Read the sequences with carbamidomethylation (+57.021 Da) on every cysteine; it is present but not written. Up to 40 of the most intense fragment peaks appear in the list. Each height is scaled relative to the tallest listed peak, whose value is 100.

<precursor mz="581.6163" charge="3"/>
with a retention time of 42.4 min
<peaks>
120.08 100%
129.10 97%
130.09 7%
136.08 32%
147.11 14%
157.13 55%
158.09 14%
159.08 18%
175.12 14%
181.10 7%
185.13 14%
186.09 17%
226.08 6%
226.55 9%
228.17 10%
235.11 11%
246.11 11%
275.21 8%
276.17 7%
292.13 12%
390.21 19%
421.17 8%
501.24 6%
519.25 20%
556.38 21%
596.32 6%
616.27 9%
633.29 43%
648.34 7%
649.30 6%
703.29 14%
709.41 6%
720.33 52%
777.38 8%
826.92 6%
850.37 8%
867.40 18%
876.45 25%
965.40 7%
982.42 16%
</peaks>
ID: VKYQELDFSNENTR (confidence 98%)
Elemental formula: C75H115N21O27
Calculated mass: 1741.8271 Da
Precursor error: -0.0 ppm
Intensity explained: 57%
Bonds covered: 10 of 13
Protein match: Flagellar biosynthesis protein FlhF (Ferpe_0176, U3GJI6)
Location: 139-152
Organism: Fervidobacterium pennivorans
Stretches of unproven order: V1-K2, Y3-E5
Fragment assignments: 120.08 [immonium F]; 136.08 [immonium Y]; 158.09 [y1-NH3]; 175.12 [y1]; 228.17 [b2]; 276.17 [y2]; 292.13 [internal YQ]; 390.21 [y3]; 421.17 [internal YQE]; 501.24 [y4-H2O]; 519.25 [y4]; 616.27 [y5-NH3]; 633.29 [y5]; 648.34 [b5]; 703.29 [y6-NH3]; 720.33 [y6]; 850.37 [y7-NH3]; 867.40 [y7]; 876.45 [b7]; 965.40 [y8-NH3]; 982.42 [y8]

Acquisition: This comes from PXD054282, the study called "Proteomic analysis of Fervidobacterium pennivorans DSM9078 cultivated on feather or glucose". The sample material stems from Fervidobacterium pennivorans DSM 9078. The study asks which enzymes the thermophilic anaerobe Fervidobacterium pennivorans DSM 9078 uses to degrade chicken feather keratin. Cells were grown with feather or glucose as the sole carbon source, and both the cellular proteome and the exoproteome were analysed by label-free shotgun proteomics. Recorded for this sample: strain: DSM 9078; genome: CP003260. Enzyme used for proteolysis: trypsin. MS used: Orbitrap Exploris 480.